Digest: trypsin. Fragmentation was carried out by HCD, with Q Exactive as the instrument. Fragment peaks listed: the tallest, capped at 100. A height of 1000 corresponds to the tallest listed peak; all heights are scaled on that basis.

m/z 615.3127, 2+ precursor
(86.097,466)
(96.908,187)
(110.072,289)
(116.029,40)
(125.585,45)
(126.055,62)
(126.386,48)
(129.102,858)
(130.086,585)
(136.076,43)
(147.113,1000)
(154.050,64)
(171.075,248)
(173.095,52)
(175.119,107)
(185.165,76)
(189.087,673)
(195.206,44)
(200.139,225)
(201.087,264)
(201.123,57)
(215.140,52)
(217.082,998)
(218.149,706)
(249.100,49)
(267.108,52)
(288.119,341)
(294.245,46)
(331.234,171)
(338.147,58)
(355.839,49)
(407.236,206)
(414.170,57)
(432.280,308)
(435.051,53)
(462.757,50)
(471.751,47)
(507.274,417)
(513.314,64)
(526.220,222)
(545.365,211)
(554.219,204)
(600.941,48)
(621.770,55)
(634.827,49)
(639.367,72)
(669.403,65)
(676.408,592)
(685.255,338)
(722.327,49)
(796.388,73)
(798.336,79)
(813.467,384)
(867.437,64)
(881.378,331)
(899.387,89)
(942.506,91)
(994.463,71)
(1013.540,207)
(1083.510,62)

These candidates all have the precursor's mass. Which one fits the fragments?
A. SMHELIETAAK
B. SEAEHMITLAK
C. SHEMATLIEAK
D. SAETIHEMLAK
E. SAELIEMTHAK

Choice B, SEAEHMITLAK. The counts of b and y ions that match are 3 for A, 19 for B, 3 for C, 8 for D and 6 for E.

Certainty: almost certain
Matched peaks: L/I immonium 86.097, H immonium 110.072, y1-H2O+ 129.102, y1-NH3+ 130.086, y1+ 147.113, a2+ 189.087, y2-H2O+ 200.139, int EA 201.087, y2-NH3+ 201.123, int IT 215.140, b2+ 217.082, y2+ 218.149, int EH-H2O 249.100, int EH 267.108, b3+ 288.119, y3+ 331.234, int AEH 338.147, y7++ 407.236, y4+ 432.280, y8-H2O++ 462.757, y8++ 471.751, y9++ 507.274, y5+ 545.365, b5+ 554.219, y6+ 676.408, b6+ 685.255, b7+ 798.336, y7+ 813.467, b8-H2O+ 881.378, b8+ 899.387, y8+ 942.506, b9-H2O+ 994.463, y9+ 1013.540, b10+ 1083.510